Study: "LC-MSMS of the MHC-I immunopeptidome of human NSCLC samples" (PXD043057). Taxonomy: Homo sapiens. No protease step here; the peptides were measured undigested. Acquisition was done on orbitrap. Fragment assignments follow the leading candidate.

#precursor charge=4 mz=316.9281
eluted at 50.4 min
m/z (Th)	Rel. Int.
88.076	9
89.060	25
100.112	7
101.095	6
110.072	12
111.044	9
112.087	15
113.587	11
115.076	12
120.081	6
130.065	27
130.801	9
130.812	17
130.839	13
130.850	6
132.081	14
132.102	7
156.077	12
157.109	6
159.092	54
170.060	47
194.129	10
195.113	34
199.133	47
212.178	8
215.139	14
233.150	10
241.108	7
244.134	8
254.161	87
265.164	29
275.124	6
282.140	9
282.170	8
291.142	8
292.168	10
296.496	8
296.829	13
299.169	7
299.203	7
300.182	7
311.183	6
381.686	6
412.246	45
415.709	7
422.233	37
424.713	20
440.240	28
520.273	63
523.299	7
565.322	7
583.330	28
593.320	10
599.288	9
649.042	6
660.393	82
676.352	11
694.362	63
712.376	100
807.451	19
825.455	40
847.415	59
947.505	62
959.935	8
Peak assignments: immonium H = 110.072, immonium R-NH3 = 112.087, y1 = 132.102, immonium W = 159.092, y5^3+ = 195.113, y2-H2O = 215.139, y2 = 233.150, b2 = 254.161, y5^2+ = 292.168, b7^3+ = 299.169, a3 = 412.246, b3-H2O = 422.233, b3 = 440.240, y5-H2O = 565.322, y5 = 583.330, y6-H2O = 694.362, y6 = 712.376, y7-H2O = 807.451, y7 = 825.455
Putative peptide: RPWLEGRHTL
Reliability: firm
Other possibilities: -
Calculated mass: 1263.6836 Da
Bonds covered: 7 of 9
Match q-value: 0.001
Order not shown by the fragments: R1-P2, G6-R7